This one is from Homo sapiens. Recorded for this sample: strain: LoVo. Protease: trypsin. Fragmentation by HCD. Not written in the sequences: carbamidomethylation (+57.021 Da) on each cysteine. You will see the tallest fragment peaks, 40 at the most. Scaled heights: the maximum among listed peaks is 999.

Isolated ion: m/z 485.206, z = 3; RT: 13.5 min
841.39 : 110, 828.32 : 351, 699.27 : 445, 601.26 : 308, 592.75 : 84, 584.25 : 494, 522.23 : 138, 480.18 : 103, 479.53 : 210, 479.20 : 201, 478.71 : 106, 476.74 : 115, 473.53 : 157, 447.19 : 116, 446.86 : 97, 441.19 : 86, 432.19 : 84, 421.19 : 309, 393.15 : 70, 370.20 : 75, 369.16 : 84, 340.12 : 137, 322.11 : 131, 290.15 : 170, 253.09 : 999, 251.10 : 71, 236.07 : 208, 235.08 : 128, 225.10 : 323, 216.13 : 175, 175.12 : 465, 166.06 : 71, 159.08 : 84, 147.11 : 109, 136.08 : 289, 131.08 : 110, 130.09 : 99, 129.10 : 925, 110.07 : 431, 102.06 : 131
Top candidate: DHSASKEDYMDR
Reliability: firm, 99%
Close rivals: none found
Modified residues: none
Taxon: Homo sapiens
Neutral mass: 1452.596 Da
Order not shown by the fragments: none
Assignments: y1 +R at 175.12, y2 +D at 290.15, y3 +M at 421.19, y4 +Y at 584.25, y5 +D at 699.27, y6 +E at 828.32, y7^2 +K at 478.71, y8^2 +S at 522.23, y10^2 +SA at 601.26, y11^3 +H at 446.86, b2 +DH at 253.09, b3 +S at 340.12, b2-18 at 235.08, b3-18 at 322.11, b4-18 at 393.15, b5-18 at 480.18, b7-18^2 at 369.16, a2 at 225.10, prec-18^3 at 479.20, int. SA-28 at 131.08, int. SA at 159.08, int. SK at 216.13, imm. E at 102.06, imm. H at 110.07, imm. Y at 136.08, y11^3 M+1 at 447.19, prec-18^3 M+1 at 479.53